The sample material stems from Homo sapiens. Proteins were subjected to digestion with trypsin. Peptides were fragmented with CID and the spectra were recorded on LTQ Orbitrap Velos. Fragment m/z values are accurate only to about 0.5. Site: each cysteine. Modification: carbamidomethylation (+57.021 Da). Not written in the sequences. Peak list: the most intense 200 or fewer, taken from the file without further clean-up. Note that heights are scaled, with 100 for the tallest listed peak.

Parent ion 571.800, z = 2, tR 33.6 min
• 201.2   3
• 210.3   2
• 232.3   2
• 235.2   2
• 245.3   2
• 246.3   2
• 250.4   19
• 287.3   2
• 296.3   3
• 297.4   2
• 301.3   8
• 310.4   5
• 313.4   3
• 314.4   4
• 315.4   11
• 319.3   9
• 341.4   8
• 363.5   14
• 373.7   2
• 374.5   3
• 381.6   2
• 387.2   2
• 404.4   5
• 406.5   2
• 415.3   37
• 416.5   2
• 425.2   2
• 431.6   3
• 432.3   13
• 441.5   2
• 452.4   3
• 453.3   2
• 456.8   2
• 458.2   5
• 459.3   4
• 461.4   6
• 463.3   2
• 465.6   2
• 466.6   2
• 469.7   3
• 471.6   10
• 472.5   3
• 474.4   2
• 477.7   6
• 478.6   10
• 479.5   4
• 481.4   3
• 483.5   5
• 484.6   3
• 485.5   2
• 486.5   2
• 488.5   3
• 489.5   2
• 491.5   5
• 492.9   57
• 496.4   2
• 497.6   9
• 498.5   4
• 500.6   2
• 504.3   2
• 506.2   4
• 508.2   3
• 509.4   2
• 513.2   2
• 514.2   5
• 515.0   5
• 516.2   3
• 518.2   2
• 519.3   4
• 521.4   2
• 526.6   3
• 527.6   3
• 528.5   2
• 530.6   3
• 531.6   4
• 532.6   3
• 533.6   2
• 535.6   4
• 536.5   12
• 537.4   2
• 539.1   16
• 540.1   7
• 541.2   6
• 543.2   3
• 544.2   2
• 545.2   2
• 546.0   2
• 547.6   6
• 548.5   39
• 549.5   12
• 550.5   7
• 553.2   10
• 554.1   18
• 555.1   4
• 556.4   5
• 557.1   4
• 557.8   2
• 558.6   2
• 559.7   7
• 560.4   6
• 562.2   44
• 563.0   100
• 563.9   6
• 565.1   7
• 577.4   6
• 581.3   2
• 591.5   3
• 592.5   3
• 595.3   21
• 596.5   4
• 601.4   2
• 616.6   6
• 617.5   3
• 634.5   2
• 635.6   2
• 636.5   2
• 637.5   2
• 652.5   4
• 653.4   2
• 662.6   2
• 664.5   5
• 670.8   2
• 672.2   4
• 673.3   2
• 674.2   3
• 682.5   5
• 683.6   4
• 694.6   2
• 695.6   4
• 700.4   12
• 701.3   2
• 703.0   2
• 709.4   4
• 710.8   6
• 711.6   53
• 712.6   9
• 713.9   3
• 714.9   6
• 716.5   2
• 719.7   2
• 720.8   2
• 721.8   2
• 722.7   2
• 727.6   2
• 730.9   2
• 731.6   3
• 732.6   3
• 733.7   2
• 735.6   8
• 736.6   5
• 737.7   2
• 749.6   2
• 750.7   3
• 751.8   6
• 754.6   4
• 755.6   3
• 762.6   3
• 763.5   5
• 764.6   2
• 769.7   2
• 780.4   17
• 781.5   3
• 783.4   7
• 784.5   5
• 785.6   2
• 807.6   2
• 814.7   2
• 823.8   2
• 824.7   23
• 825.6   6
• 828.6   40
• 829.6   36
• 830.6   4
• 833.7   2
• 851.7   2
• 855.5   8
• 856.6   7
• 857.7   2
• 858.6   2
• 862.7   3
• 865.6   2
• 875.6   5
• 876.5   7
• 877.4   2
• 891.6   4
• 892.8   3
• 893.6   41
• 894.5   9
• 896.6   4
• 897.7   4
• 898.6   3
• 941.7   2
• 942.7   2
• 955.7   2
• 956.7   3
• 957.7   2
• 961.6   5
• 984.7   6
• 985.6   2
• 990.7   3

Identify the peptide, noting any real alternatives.
ASCLYGQLPK(+6)
Confidence: 99%

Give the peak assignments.
250.4 = y2 | 301.3 = b3-H2O | 319.3 = b3 | 363.5 = y3 | 432.3 = b4 | 491.5 = y4 | 492.9 = y8^2 | 536.5 = y9^2 | 548.5 = y5 | 549.5 = y5 M+1 | 563.0 = parent-H2O^2 | 595.3 = b5 | 596.5 = b5 M+1 | 652.5 = b6 | 711.6 = y6 | 712.6 = y6 M+1 | 780.4 = b7 | 781.5 = b7 M+1 | 824.7 = y7 | 825.6 = y7 M+1 | 875.6 = b8-H2O | 876.5 = b8-NH3 | 877.4 = b8-NH3 M+1 | 893.6 = b8 | 894.5 = b8 M+1 | 984.7 = y8 | 985.6 = y8 M+1 | 990.7 = b9

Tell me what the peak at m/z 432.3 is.
The ion observed at m/z 432.3 is b4. It represents the first 4 residues (ASCL), charge 1+.

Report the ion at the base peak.
It is parent-H2O^2 at m/z 563.0: the whole peptide after loss of water.